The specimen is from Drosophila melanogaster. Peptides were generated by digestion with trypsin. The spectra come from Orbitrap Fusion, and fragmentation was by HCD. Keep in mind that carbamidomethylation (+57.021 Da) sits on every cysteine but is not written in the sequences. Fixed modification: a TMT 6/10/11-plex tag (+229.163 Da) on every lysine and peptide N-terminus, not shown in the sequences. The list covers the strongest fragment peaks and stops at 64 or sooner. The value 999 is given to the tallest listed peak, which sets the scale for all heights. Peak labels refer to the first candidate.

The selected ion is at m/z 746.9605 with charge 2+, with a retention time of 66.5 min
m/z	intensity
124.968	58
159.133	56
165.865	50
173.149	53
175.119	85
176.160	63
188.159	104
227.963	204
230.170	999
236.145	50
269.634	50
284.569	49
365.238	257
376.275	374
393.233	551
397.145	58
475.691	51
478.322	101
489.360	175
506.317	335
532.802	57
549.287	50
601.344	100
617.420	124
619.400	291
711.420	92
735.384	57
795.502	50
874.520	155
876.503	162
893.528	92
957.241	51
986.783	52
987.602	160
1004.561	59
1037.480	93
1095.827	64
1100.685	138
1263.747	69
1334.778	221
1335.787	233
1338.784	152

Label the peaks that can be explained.
376.275	y(1)
489.360	y(2)
617.420	y(3)
874.520	y(5)
987.602	y(6)
1100.685	y(7)
393.233	b(1)
506.317	b(2)
619.400	b(3)
876.503	b(5)
1004.561	b(6)
365.238	a(1)
478.322	a(2)
230.170	cleaved tag

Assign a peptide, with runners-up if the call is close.
YILQEQLK (confidence 0.99)

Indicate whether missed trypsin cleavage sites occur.
None were missed.

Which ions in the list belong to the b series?
b1, b2, b3, b5 and b6.

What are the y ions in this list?
y1, y2, y3, y5, y6 and y7.

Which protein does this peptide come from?
Lon protease homolog, mitochondrial (Lon, Q7KUT2), residues 435 to 442.